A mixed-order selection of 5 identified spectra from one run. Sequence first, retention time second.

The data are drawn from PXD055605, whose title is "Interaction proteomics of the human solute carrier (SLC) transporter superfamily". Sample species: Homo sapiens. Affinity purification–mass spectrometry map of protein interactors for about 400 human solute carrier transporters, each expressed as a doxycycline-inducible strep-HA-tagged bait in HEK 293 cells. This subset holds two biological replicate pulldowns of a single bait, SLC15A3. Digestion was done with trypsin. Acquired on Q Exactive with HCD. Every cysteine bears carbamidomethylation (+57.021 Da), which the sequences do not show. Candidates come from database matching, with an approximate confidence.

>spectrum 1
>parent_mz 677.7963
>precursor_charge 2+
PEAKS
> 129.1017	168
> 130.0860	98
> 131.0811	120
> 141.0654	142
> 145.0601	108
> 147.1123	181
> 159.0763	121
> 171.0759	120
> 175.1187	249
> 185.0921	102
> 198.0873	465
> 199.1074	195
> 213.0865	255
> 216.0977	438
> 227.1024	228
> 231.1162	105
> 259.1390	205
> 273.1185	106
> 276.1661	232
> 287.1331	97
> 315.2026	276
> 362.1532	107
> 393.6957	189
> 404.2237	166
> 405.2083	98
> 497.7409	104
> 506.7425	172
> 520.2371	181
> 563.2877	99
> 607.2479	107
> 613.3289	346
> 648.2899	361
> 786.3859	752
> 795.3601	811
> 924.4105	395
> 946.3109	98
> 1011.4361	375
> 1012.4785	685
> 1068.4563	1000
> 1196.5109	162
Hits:
* ASGAGSEFQDQ[Deamidated]TR: very likely
Ions assigned: 131.0811 -> a_2; 141.0654 -> b_2-H2O; 145.0601 -> int(SG); 159.0763 -> b_2; 175.1187 -> y_1; 198.0873 -> b_3-H2O; 216.0977 -> b_3; 259.1390 -> y_2-NH3; 273.1185 -> int(SGAG); 276.1661 -> y_2; 287.1331 -> b_4; 405.2083 -> y_3; 520.2371 -> y_4; 648.2899 -> y_5; 795.3601 -> y_6; 924.4105 -> y_7; 1011.4361 -> y_8; 1068.4563 -> y_9; 1196.5109 -> y_11
Eluted at 36.9 min

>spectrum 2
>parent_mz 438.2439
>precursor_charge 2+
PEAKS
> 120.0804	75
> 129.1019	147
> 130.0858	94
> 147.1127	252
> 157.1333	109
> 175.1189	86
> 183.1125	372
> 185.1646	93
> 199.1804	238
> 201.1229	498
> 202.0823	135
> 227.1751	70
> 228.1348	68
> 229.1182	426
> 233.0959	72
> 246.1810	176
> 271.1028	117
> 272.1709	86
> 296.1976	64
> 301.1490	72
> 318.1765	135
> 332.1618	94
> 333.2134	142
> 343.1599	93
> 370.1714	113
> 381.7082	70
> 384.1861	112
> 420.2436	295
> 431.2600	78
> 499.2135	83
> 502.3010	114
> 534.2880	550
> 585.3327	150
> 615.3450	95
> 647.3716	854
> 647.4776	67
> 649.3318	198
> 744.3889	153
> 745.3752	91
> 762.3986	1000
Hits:
* LDINSSVK: near certain
Ions assigned: 129.1019 -> y_1-H2O; 130.0858 -> y_1-NH3; 147.1127 -> y_1; 201.1229 -> a_2; 202.0823 -> int(NS); 228.1348 -> int(IN); 229.1182 -> b_2; 246.1810 -> y_2; 333.2134 -> y_3; 343.1599 -> int(DIN); 420.2436 -> y_4; 534.2880 -> y_5; 647.3716 -> y_6; 744.3889 -> y_7-H2O; 745.3752 -> y_7-NH3; 762.3986 -> y_7
Eluted at 43.5 min

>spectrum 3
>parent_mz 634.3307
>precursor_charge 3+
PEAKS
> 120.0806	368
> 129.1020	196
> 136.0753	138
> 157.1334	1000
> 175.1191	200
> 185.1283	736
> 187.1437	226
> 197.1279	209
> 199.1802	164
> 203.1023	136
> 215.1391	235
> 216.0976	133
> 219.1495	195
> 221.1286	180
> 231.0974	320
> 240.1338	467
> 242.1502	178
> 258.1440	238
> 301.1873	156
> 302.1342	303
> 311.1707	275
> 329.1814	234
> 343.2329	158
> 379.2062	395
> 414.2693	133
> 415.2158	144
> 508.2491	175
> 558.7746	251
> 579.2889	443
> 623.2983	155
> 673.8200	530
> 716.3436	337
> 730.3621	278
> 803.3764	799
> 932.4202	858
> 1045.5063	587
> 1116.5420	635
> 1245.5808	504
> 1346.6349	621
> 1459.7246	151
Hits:
* LAGSLLTQ[Deamidated]ALESHAEGFR: near certain
Ions assigned: 120.0806 -> imm F; 157.1334 -> a_2; 175.1191 -> y_1; 185.1283 -> b_2; 187.1437 -> int(LT-CO); 197.1279 -> int(LT-H2O); 203.1023 -> int(TQ[Deamidated]-CO); 215.1391 -> int(LT); 216.0976 -> int(AGS); 231.0974 -> int(TQ[Deamidated]); 240.1338 -> int(GSL-H2O); 242.1502 -> b_3; 258.1440 -> int(GSL); 301.1873 -> a_4; 302.1342 -> int(TQ[Deamidated]A); 311.1707 -> b_4-H2O; 329.1814 -> b_4; 379.2062 -> y_3; 415.2158 -> int(LTQ[Deamidated]A); 508.2491 -> y_4; 558.7746 -> y_10++; 579.2889 -> y_5; 623.2983 -> y_11++; 673.8200 -> y_12++; 716.3436 -> y_6; 730.3621 -> y_13++; 803.3764 -> y_7; 932.4202 -> y_8; 1045.5063 -> y_9; 1116.5420 -> y_10; 1245.5808 -> y_11; 1346.6349 -> y_12; 1459.7246 -> y_13
Eluted at 102.0 min

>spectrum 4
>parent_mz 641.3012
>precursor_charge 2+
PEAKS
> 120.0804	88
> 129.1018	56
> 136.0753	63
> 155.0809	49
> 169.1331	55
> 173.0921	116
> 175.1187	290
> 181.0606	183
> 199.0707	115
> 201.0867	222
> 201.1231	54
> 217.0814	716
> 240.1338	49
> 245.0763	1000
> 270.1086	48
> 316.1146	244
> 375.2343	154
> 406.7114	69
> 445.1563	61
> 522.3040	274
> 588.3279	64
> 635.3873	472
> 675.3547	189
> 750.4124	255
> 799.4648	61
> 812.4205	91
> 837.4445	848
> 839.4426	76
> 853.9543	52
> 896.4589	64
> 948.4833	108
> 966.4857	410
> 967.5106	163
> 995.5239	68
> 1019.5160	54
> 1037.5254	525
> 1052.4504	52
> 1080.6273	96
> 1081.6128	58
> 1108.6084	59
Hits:
* DEAESDIFSIR: near certain
Ions assigned: 120.0804 -> imm F; 173.0921 -> int(EA-CO); 175.1187 -> y_1; 201.0867 -> int(EA); 201.1231 -> int(SI); 217.0814 -> a_2; 245.0763 -> b_2; 316.1146 -> b_3; 375.2343 -> y_3; 445.1563 -> b_4; 522.3040 -> y_4; 635.3873 -> y_5; 750.4124 -> y_6; 837.4445 -> y_7; 948.4833 -> y_8-H2O; 966.4857 -> y_8; 1019.5160 -> y_9-H2O; 1037.5254 -> y_9
Eluted at 88.7 min

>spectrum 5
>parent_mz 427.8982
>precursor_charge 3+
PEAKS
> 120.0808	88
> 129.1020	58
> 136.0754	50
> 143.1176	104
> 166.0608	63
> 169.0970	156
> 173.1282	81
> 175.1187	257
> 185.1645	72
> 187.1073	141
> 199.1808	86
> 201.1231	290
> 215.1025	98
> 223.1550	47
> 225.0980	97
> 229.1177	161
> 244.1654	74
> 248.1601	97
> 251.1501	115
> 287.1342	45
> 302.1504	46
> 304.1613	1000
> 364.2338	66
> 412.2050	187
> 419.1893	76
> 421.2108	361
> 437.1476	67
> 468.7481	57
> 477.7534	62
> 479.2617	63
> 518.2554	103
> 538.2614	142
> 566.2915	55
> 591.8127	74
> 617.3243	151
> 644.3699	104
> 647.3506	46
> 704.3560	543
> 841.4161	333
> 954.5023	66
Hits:
* VDIIHSVVDER: near certain
Ions assigned: 175.1187 -> y_1; 187.1073 -> a_2; 201.1231 -> int(DI-CO); 215.1025 -> b_2; 223.1550 -> int(IH-CO); 225.0980 -> int(HS); 229.1177 -> int(DI); 251.1501 -> int(IH); 287.1342 -> y_2-NH3; 304.1613 -> y_2; 364.2338 -> int(IIH); 412.2050 -> y_7-H2O++; 419.1893 -> y_3; 421.2108 -> y_7++; 468.7481 -> y_8-H2O++; 477.7534 -> y_8++; 479.2617 -> int(DIIH); 518.2554 -> y_4; 591.8127 -> y_10++; 617.3243 -> y_5; 647.3506 -> b_6-H2O; 704.3560 -> y_6; 841.4161 -> y_7; 954.5023 -> y_8
Eluted at 71.9 min